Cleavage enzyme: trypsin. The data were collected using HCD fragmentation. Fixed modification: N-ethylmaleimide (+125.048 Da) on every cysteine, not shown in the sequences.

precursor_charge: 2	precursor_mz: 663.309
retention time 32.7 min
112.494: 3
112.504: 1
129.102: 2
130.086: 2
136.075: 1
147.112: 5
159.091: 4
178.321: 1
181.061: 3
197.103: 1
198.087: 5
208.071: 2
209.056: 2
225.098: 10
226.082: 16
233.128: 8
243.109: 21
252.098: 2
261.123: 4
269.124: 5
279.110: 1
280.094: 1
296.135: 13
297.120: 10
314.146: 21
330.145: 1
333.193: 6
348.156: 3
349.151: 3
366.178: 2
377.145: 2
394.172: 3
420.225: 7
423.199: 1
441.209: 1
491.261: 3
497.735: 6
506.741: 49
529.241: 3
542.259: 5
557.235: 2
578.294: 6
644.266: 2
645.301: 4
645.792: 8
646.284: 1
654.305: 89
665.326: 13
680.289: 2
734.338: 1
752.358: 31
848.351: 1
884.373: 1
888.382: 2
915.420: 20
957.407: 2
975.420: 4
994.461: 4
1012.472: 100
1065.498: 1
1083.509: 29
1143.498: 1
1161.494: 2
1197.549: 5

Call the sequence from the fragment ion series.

The 2+ precursor at m/z 663.309 corresponds to a neutral mass of 1324.603 Da.

The y ladder begins at 19.018 (water plus a proton) and is read from the C-terminus:
y1 147.112: +128.094 = K
y2 333.193: +186.081 = W
y3 420.225: +87.032 = S
y4 491.261: +71.036 = A
y5 578.294: +87.033 = S
y6 665.326: +87.032 = S
y7 752.358: +87.032 = S
y8 915.420: +163.062 = Y
y9 1012.472: +97.052 = P
y10 1083.509: +71.037 = A
y11 1197.549: +114.040 = N
From the final y ion to the full peptide (MH+): 128.06 = Q

Starting from a proton (1.007), the b series reads from the N-terminus:
b2 243.109: +242.102 = maybe N + Q; order not shown
b3 314.146: +71.037 = A

The matching sequence is QNAPYSSSASWK, which has a calculated mass of 1324.605 Da.

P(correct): 99%
Ions assigned:
ion	m/z
y1-H2O	129.102
y1-NH3	130.086
imm. Y	136.075
y1	147.112
imm. W	159.091
b2-H2O	225.098
b2-NH3	226.082
internal PY-CO	233.128
b2	243.109
internal PY	261.123
b3-H2O	296.135
b3-NH3	297.120
b3	314.146
internal PYS-H2O	330.145
y2	333.193
internal PYS	348.156
b4-NH3	394.172
y3	420.225
y4	491.261
y9-H2O++	497.735
y9++	506.741
y10++	542.259
b5-NH3	557.235
y5	578.294
b6-NH3	644.266
prec-H2O++	654.305
y6	665.326
y7	752.358
b9-H2O	888.382
y8	915.420
b10-H2O	975.420
y9-H2O	994.461
y9	1012.472
y10-H2O	1065.498
y10	1083.509
b11-H2O	1161.494
y11	1197.549